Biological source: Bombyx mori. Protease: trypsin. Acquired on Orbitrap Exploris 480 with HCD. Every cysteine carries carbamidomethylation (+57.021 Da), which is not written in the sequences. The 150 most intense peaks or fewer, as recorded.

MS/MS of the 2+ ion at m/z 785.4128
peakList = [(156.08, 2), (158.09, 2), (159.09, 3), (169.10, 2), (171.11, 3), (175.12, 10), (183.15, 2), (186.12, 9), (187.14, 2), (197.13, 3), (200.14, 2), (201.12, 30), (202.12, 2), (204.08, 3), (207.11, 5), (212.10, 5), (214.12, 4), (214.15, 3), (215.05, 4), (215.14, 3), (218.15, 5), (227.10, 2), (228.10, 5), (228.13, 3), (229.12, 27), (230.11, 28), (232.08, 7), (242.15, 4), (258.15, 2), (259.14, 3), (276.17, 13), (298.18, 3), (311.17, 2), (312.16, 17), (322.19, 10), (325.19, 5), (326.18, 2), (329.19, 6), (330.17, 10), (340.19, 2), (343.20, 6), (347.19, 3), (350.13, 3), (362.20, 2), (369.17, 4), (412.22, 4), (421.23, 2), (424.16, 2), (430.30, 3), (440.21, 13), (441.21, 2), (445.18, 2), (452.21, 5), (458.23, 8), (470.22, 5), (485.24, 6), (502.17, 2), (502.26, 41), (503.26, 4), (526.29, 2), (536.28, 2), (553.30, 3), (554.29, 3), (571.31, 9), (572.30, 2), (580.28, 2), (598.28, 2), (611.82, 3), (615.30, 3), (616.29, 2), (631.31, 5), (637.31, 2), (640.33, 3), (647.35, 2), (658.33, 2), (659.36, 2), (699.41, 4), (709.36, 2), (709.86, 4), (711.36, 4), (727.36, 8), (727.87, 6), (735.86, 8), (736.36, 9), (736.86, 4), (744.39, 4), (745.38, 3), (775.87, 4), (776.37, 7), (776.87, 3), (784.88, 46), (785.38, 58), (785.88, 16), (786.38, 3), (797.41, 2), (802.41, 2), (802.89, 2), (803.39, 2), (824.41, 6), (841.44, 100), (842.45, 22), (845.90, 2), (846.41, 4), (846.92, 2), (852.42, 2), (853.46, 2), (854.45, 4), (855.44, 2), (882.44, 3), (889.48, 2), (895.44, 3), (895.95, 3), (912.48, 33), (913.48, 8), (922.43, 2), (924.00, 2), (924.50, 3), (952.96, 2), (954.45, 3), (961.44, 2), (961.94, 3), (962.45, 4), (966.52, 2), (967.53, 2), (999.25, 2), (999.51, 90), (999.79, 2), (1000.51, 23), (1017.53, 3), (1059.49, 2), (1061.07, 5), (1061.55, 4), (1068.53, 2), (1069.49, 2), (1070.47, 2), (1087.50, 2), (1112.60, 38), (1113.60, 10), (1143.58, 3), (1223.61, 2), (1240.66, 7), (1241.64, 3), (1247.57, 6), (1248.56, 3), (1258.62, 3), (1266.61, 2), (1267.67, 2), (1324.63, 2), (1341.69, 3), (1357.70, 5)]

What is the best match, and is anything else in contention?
{"DLTQLSAPLEPETR": "99%"}

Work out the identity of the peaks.
175.12 y1
276.17 y2
502.26 y4
631.31 y5
744.39 y6
841.44 y7
421.23 y7^2
912.48 y8
999.51 y9
1112.60 y10
1240.66 y11
229.12 b2
330.17 b3
458.23 b4
571.31 b5
158.09 y1-17
259.14 y2-17
485.24 y4-17
727.36 y6-17
412.22 y7-18^2
611.82 y11-18^2
312.16 b3-18
440.21 b4-18
553.30 b5-18
640.33 b6-18
711.36 b7-18
201.12 a2
169.10 internal AP
187.14 internal LT-28
197.13 internal LT-18
212.10 internal TQ-18
214.15 internal QL-28
215.14 internal LT
227.10 internal EP
230.11 internal TQ
242.15 internal QL
325.19 internal LTQ-18
340.19 internal PLE
343.20 internal LTQ
503.26 y4 iso1
842.45 y7 iso1
913.48 y8 iso1
1000.51 y9 iso1
1113.60 y10 iso1

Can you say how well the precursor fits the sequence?
The theoretical m/z is 785.4096, which gives an error of +4.1 ppm.

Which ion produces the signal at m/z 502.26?
The annotation at m/z 502.26 is y4, which stands for the last 4 residues (PETR), charge 1+.

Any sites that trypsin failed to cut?
None present.